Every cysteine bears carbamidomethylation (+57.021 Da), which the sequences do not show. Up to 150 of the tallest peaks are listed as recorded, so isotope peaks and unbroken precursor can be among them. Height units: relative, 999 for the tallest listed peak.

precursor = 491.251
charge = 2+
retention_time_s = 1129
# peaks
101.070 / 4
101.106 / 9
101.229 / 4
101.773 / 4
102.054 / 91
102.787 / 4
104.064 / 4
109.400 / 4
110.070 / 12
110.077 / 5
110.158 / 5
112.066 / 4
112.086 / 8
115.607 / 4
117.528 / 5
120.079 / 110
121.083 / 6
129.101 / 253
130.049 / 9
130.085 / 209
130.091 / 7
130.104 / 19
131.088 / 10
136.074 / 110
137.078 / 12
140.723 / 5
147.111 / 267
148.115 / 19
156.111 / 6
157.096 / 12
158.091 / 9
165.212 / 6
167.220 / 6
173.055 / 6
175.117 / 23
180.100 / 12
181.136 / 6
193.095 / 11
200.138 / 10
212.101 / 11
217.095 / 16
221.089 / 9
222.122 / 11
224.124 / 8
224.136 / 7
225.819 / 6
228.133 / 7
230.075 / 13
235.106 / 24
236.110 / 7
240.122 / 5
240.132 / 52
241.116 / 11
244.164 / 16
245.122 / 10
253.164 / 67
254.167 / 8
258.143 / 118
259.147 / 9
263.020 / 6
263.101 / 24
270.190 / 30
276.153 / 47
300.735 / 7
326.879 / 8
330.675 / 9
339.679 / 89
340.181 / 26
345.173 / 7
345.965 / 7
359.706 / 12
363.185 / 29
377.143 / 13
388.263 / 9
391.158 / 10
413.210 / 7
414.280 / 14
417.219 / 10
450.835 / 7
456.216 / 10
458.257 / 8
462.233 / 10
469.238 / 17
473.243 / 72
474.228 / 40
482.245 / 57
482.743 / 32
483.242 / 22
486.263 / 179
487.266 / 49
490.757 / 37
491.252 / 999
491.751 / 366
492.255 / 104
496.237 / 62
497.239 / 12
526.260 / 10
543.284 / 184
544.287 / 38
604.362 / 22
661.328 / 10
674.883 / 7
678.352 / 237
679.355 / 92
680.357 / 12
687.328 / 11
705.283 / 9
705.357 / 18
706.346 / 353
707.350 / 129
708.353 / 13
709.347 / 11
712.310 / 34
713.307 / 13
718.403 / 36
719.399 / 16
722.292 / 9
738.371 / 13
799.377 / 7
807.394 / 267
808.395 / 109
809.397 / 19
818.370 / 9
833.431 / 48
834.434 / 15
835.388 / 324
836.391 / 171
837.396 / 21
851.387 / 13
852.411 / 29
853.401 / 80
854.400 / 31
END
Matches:
1. LRTDGYEK 98%
Modified residues: none; Intensity explained: 79%; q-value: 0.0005; Species: Flavobacterium johnsoniae
Labelled peaks: {"147.111": "y1", "276.153": "y2", "496.237": "y4", "712.310": "y6", "270.190": "b2", "486.263": "b4", "543.284": "b5", "706.346": "b6", "835.388": "b7", "129.101": "y1-H2O", "130.085": "y1-NH3", "258.143": "y2-H2O", "851.387": "y7-NH3", "253.164": "b2-NH3", "469.238": "b4-NH3", "526.260": "b5-NH3", "678.352": "a6", "807.394": "a7", "482.245": "p-H2O 2+", "491.252": "p 2+", "173.055": "internal-DG", "193.095": "internal-GY-CO", "221.089": "internal-GY", "101.106": "imm K", "102.054": "imm E", "112.086": "imm R-NH3", "136.074": "imm Y", "131.088": "y1-NH3 13C", "137.078": "imm Y 13C", "148.115": "y1 13C", "254.167": "b2-NH3 13C", "259.147": "y2-H2O 13C", "482.743": "p-H2O 2+ 13C", "483.242": "p-H2O 2+ 13C2", "487.266": "b4 13C", "491.751": "p 2+ 13C", "492.255": "p 2+ 13C2", "497.239": "y4 13C", "544.287": "b5 13C", "679.355": "a6 13C", "680.357": "a6 13C2", "707.350": "b6 13C", "708.353": "b6 13C2", "713.307": "y6 13C", "808.395": "a7 13C", "809.397": "a7 13C2", "836.391": "b7 13C", "837.396": "b7 13C2"}

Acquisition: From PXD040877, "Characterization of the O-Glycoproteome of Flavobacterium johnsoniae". Sampled organism(s): Flavobacterium johnsoniae UW101. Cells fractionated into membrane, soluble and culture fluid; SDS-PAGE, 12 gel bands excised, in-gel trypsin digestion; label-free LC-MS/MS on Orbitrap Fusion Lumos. Experimental condition: strain: UW101; material: soluble fraction; extract: SDS-PAGE gel bands, trypsin digest. Digestion was done with trypsin. The data come from Orbitrap Fusion Lumos.